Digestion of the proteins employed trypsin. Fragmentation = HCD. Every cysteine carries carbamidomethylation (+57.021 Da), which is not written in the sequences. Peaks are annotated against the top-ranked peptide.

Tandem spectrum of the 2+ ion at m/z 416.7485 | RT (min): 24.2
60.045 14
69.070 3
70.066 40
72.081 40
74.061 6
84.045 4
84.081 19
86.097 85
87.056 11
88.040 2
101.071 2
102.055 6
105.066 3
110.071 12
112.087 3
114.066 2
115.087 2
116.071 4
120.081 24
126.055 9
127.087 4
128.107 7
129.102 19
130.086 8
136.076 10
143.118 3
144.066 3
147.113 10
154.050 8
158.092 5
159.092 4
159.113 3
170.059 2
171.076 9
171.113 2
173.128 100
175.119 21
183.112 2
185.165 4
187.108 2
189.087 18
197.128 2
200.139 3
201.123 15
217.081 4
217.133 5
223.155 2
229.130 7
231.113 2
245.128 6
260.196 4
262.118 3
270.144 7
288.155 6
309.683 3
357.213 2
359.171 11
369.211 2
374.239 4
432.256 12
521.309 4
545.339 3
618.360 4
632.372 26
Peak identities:
  173.128 a_2
  86.097 imm L/I
  72.081 imm V
  632.372 y_5
  84.081 imm K-NH3
  129.102 y_1-H2O
  189.087 SE-CO internal
  201.123 b_2
  60.045 imm S
  147.113 y_1
  130.086 y_1-NH3
  270.144 b_3-H2O
  288.155 b_3
  74.061 a_1
  102.055 imm E
  84.045 imm E-H2O
  217.081 SE internal
  260.196 y_2
  545.339 y_4
  112.087 imm R-NH3
  159.113 VS-CO internal
  187.108 VS internal
  183.112 b_2-H2O
Putative IDs:
- TVSERIK (unlikely, 35%)
- SISISVAR (unlikely, 15%)
- none of these (possible, 50%)